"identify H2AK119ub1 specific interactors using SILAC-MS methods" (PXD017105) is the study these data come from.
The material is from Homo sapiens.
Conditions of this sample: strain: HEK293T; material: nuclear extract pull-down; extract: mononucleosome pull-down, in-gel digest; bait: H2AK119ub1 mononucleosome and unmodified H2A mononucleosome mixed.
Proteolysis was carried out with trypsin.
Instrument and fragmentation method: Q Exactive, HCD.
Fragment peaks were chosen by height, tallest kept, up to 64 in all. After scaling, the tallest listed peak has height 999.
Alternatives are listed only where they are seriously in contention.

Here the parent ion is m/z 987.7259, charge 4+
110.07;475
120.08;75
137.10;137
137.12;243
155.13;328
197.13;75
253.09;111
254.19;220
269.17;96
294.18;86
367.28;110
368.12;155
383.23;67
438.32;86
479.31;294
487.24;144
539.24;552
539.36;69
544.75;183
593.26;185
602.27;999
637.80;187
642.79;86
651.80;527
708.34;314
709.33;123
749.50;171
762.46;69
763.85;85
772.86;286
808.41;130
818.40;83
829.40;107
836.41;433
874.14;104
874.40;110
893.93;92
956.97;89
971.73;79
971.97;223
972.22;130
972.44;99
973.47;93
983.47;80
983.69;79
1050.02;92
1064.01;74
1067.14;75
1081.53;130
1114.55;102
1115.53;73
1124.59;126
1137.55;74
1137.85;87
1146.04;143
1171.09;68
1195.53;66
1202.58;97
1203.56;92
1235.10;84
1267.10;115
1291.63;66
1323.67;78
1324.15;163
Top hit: EQR(+10.01)DPTVHDDVLELEMDELNR(+10.01)HEC(+57.02)M(+15.99)APLTALVK(+8.01)
Confidence: moderate, 75%
Also possible: EQR(+10.01)DPTVHDDVLELEM(+15.99)DELNR(+10.01)HEC(+57.02)MAPLTALVK(+8.01) (very weak, 20%)
From protein: DNA-dependent protein kinase catalytic subunit (PRKDC, P78527)
Protein's organism: Homo sapiens
Precursor neutral mass: 3946.874 Da
Marked peaks (top candidate):
110.07 → imm. H
137.12 → y1-H2O+
155.13 → y1+
253.09 → int. HD
254.19 → y2+
367.28 → y3+
368.12 → int. HDD
383.23 → int. APLT
438.32 → y4+
487.24 → b8++
539.24 → b4+
539.36 → y5+
544.75 → b9++
593.26 → b10-H2O++
602.27 → b10++
642.79 → b11-H2O++
651.80 → b11++
708.34 → b12++
749.50 → y7+
763.85 → b13-H2O++
772.86 → b13++
808.41 → a7+
818.40 → b7-H2O+
829.40 → b14++
836.41 → b7+
893.93 → b15++
971.73 → precursor-CH4SO++++
973.47 → b8+
983.47 → precursor-NH3++++
1067.14 → b26+++
1081.53 → y18++
1146.04 → y19++
1202.58 → y20++
1267.10 → y21++